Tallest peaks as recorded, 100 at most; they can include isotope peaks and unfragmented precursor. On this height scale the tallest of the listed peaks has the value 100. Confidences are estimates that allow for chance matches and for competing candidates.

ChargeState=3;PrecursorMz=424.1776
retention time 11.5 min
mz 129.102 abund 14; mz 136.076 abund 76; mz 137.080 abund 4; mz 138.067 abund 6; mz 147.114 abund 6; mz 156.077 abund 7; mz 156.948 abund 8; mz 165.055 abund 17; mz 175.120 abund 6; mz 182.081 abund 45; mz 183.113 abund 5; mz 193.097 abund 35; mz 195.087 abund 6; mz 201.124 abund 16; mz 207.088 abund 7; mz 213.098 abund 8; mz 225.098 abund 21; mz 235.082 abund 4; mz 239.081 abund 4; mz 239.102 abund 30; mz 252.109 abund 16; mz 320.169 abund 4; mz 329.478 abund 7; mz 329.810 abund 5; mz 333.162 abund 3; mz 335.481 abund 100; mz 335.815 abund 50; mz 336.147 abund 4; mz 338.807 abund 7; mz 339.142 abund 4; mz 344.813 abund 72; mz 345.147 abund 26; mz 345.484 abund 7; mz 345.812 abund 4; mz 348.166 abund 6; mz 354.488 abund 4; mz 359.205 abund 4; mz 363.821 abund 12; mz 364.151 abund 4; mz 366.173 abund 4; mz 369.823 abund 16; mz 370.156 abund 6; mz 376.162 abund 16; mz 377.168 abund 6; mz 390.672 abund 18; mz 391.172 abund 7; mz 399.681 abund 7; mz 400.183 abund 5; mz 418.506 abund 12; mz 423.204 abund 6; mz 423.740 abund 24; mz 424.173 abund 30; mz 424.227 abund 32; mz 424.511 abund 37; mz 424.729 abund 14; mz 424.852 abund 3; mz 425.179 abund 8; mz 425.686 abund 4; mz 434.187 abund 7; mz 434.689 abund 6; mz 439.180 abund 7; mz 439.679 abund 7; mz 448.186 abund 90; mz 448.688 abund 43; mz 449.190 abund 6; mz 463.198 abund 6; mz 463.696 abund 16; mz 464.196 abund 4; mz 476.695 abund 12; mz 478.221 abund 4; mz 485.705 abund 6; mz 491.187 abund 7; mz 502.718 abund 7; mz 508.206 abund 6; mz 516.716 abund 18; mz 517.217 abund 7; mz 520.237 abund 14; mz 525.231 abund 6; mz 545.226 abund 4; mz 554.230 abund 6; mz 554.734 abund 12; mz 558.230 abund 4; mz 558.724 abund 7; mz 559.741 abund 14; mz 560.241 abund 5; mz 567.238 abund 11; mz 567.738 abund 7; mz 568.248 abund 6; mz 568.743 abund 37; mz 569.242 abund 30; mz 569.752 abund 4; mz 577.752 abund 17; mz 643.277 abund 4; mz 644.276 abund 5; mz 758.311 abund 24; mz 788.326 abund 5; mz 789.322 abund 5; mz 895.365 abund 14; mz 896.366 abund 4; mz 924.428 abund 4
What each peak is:
  182.081 y1
  239.102 y2
  376.162 y3
  491.187 y4
  567.238 y9^2
  252.109 b2
  333.162 b5^2
  390.672 b6^2
  895.365 b7
  448.186 b7^2
  516.716 b8^2
  545.226 b9^2
  558.230 y9-18^2
  558.724 y9-17^2
  235.082 b2-17
  439.180 b7-18^2
  508.206 b8-17^2
  418.506 p-17^3
  136.076 imm(Y)
  137.080 imm(Y) M+1
  377.168 y3 M+1
  391.172 b6^2 M+1
  439.679 b7-18^2 M+1
  448.688 b7^2 M+1
  449.190 b7^2 M+2
  517.217 b8^2 M+1
  567.738 y9^2 M+1
  896.366 b7 M+1
Match: HNERQDDHGY, probability 0.99
Chemical formula: C51H71N19O20; Calculated monoisotopic mass: 1269.5123 Da; Error: -1.0 ppm; Backbone bonds with an ion: 7 of 9; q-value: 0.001; Protein: Alpha-crystallin A chain (CRYAA, P02470); Position in protein: 100-109; Neutral mass: 1269.511 Da; Termini: one end was not made by the enzyme; Order taken from the database: E3-Q5

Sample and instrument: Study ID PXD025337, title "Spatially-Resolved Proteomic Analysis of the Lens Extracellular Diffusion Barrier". In terms of species, the sample is from Bos taurus. Sample conditions: material: lens cortex (laser capture microdissected). Proteolysis: trypsin. Tandem mass spectra were obtained on Q Exactive Plus by means of HCD fragmentation.